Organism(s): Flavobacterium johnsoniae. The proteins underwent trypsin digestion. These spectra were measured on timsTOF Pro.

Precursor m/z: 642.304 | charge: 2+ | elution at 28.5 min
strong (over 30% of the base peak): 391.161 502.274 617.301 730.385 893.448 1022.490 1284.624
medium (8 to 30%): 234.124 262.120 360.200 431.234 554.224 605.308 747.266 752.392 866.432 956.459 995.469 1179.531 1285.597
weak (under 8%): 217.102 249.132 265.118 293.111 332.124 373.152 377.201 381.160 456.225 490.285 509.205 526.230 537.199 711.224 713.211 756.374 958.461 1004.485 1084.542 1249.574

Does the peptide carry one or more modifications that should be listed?
No, there is none to report.

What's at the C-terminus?
R, arginine.

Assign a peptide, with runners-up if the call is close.
* NFEYIDAAGQR, 0.99

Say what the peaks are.
ion	m/z
a2	234.124
b2	262.120
internal EY-CO	265.118
internal EY	293.111
y3	360.200
b3-H2O	373.152
b3	391.161
y4	431.234
y5	502.274
a4	526.230
b4-NH3	537.199
b4	554.224
y6	617.301
y7	730.385
y8	893.448
y9-H2O	1004.485
y9	1022.490

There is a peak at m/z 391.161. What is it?
Peak at m/z 391.161, assigned b3: the first 3 residues (NFE), charge 1+.